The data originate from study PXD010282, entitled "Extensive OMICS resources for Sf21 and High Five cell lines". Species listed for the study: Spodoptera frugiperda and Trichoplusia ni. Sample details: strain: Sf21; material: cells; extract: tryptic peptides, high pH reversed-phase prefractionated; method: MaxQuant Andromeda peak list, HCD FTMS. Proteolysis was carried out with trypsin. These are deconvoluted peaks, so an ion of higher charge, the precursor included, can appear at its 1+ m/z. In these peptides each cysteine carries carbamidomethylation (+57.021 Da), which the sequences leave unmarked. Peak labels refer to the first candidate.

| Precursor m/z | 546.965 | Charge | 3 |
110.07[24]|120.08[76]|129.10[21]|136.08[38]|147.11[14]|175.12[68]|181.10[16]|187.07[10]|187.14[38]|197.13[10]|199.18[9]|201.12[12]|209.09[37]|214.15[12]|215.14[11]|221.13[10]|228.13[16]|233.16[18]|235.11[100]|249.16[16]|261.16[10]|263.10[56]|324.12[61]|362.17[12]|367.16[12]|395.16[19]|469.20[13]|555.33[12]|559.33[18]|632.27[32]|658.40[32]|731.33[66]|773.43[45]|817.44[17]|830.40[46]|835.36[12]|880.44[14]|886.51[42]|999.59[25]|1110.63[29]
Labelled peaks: 175.12 -> y1+; 559.33 -> y4+; 658.40 -> y5+; 773.43 -> y6+; 886.51 -> y7+; 999.59 -> y8+; 1110.63 -> y9-NH3+; 555.33 -> y9-H2O++; 209.09 -> b2-H2O+; 324.12 -> b3-H2O+; 395.16 -> b4-H2O+
Peptide call: EPDAVQLLDVQQKR (90%)
Modified residues: none
Molecular formula: C70H119N21O24
Calculated mass: 1637.8737 Da
Share of listed intensity explained: 34%
Backbone bonds with an ion: 6 of 13
Measured neutral mass: 1637.873 Da
Residues the ladder does not order: E1-Q6, Q11-K13